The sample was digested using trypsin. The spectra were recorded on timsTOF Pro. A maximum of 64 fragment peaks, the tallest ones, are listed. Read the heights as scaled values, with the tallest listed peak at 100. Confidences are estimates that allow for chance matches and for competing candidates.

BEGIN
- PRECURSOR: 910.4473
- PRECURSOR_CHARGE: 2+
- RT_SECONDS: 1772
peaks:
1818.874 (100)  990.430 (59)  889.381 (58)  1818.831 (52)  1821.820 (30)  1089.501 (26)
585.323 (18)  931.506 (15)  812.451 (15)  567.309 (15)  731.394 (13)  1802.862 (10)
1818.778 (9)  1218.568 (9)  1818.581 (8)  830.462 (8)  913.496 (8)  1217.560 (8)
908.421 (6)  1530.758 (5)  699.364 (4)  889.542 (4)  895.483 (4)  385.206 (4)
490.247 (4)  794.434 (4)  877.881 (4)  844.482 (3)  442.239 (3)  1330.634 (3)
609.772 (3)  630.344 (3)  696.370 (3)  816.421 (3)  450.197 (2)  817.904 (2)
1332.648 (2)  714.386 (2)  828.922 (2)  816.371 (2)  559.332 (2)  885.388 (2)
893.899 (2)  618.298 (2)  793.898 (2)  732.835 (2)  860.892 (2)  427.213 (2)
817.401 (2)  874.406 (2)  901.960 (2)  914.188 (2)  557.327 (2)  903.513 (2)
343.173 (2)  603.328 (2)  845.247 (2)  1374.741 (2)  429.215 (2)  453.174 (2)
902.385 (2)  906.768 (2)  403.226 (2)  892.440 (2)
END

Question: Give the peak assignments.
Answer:
y7: 889.381
y8: 990.430
y9: 1089.501
y10: 1217.560
y11: 1330.634
y13: 1530.758
b5: 490.247
b6: 603.328
b7: 731.394
b8: 830.462
b9: 931.506
b4-H2O: 385.206
b6-H2O: 585.323
b8-H2O: 812.451
b9-H2O: 913.496
a9: 903.513
y10 13C: 1218.568

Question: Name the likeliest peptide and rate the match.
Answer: STTLSIQVTPEVDC[+57.0215]NR (prob. 99%)

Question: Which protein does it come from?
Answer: NTR domain-containing protein (A0A8K9XWR7, Oncorhynchus mykiss), residues 1584 to 1599 (not unique: other genes encoding it, 12).

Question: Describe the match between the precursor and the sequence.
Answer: Calc. m/z 910.4464, error +1.0 ppm.

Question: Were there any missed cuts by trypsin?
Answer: No missed sites.